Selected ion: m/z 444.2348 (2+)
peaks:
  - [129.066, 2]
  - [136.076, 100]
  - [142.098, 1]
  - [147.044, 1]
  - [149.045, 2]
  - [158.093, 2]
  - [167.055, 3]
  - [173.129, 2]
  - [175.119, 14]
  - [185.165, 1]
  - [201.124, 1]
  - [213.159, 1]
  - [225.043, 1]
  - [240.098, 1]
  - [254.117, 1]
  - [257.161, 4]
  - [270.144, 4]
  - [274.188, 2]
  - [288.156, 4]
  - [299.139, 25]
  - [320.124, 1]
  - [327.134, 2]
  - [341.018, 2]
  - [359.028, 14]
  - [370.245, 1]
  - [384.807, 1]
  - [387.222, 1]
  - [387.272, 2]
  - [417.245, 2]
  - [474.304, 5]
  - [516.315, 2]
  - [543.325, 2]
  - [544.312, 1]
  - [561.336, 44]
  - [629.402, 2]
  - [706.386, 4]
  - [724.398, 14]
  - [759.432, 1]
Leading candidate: YYSSLVR
Confidence: 0.99
Modifications: none
Formula: C41H62N10O12
Calculated mass: 886.4549 Da
Error: +0.2 ppm
Matched intensity: 86%
Cleavages seen: 6 of 6
Observed mass: 886.455 Da
Matched peaks: 175.119 y1 +R, 274.188 y2 +V, 387.272 y3 +L, 474.304 y4 +S, 561.336 y5 +S, 724.398 y6 +Y, 327.134 b2 +YY, 158.093 y1-NH3, 257.161 y2-NH3, 370.245 y3-NH3, 543.325 y5-H2O, 544.312 y5-NH3, 706.386 y6-H2O, 299.139 a2, 173.129 internal SL-CO, 185.165 internal LV-CO, 201.124 internal SL, 213.159 internal LV, 270.144 internal SSL-H2O, 288.156 internal SSL, 387.222 internal SSLV, 136.076 imm. Y

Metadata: Enzymatic digestion was performed using trypsin.